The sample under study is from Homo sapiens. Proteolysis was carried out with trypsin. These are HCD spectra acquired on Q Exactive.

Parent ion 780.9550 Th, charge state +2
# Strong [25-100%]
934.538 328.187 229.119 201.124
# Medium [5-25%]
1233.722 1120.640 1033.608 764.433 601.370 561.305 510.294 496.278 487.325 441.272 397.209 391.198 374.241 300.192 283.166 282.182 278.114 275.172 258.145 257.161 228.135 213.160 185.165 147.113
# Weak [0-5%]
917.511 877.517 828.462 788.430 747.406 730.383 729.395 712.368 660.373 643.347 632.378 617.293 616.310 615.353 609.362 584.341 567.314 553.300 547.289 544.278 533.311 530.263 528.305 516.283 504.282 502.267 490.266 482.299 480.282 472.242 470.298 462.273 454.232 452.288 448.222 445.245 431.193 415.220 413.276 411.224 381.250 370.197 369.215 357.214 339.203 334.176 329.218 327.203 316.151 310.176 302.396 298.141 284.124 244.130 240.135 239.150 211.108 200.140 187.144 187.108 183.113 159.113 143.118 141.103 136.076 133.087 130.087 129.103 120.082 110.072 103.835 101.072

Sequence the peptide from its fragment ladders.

Precursor m/z 780.9550 at 2+ works out to 1559.895 Da neutral mass.

Beginning at water plus a proton (19.018), read the y ions from the C-terminus:
y1 147.113: +128.095 = K
y2 275.172: +128.059 = Q
y3 374.241: +99.069 = V
y4 487.325: +113.084 = L/I
y5 601.370: +114.045 = N
y6 764.433: +163.063 = Y
y7 877.517: +113.084 = L/I
y8 934.538: +57.021 = G
y9 1033.608: +99.070 = V
y10 1120.640: +87.032 = S
y11 1233.722: +113.082 = L/I
Final y -> MH+: 327.18 = a gap of unknown composition

b series, read from the N-terminus, starting from a proton (1.007):
b2 229.119: +228.112 = a gap, perhaps D + L/I, or E + V, or M + P
b3 328.187: +99.068 = V
b4 441.272: +113.085 = L/I
b5 528.305: +87.033 = S

Result: (228.112 Da)VLSVGLYNLVQK, incomplete where a mass is shown. L stands for leucine or isoleucine, which have the same mass.

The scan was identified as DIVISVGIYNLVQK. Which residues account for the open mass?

- DI: calculated 228.111, observed 228.112
Calculated mass 1559.892 Da; observed 1559.895 Da.

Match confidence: 0.99
Assigned peaks: {"101.072": "immonium Q", "129.103": "y1-H2O", "130.087": "y1-NH3", "136.076": "immonium Y", "147.113": "y1", "159.113": "internal SV-CO", "185.165": "internal IV-CO", "187.108": "internal SV", "200.140": "internal NL-CO", "201.124": "a2", "211.108": "b2-H2O", "213.160": "internal IV", "228.135": "internal NL", "229.119": "b2", "244.130": "internal SVG", "257.161": "y2-H2O", "258.145": "y2-NH3", "275.172": "y2", "278.114": "internal YN", "300.192": "a3", "310.176": "b3-H2O", "327.203": "internal NLV", "328.187": "b3", "334.176": "internal GIY", "357.214": "y3-NH3", "374.241": "y3", "391.198": "internal IYN", "413.276": "a4", "441.272": "b4", "448.222": "internal GIYN", "470.298": "y4-NH3", "487.325": "y4", "490.266": "internal YNLV", "504.282": "internal IYNL", "510.294": "b5-H2O", "528.305": "b5", "584.341": "y5-NH3", "601.370": "y5", "609.362": "b6-H2O", "747.406": "y6-NH3", "764.433": "y6", "877.517": "y7", "917.511": "y8-NH3", "934.538": "y8", "1033.608": "y9", "1120.640": "y10", "1233.722": "y11"}